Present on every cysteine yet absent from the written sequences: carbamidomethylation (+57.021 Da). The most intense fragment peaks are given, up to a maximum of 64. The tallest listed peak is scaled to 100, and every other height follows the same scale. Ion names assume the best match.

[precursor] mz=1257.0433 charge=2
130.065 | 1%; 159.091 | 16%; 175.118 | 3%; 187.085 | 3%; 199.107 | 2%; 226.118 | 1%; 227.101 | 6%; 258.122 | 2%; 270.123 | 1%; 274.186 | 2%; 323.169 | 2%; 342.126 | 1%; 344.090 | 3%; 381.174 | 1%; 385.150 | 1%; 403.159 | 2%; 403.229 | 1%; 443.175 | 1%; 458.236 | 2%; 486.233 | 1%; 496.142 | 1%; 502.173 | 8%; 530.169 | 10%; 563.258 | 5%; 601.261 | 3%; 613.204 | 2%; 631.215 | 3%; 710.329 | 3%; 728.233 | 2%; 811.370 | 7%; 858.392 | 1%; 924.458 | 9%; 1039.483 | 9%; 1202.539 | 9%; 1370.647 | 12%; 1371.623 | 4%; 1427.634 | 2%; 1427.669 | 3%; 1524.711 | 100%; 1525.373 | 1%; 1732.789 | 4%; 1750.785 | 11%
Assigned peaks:
159.091 → W immonium
175.118 → y1
199.107 → internal PE-CO
226.118 → internal GPA
227.101 → internal PE
258.122 → internal AW
274.186 → y2
323.169 → internal PGPA
342.126 → internal DPE
381.174 → internal PEPG
385.150 → internal WTD-H2O
403.159 → internal WTD
403.229 → y3
443.175 → internal TDPE
486.233 → internal PGPAY
563.258 → y4
601.261 → internal PGPAYD
710.329 → y5
811.370 → y6
924.458 → y7
1039.483 → y8
1202.539 → y9
1370.647 → y11
1427.669 → y12
1524.711 → y13
1732.789 → y15-H2O
1750.785 → y15
Leading candidate: CEAWTDPEPGPAYDLTFCEVR
Assignment confidence: 0.99
Chemical formula: C110H157N27O37S2
Monoisotopic mass: 2512.0675 Da
Mass error: +1.8 ppm
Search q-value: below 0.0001
Protein match: Myomesin 2 (Myom2, Q14BI5)
Position in protein: 805-825
Protein's organism: Mus musculus
Measured neutral mass: 2512.072 Da
Stretches of unproven order: C1-D6, P7-E8, P11-A12

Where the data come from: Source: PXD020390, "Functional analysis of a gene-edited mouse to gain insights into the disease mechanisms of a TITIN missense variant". Organism: Mus musculus. The sample: material: heart. Enzymatic digestion was performed using trypsin. MS instrument: Q Exactive.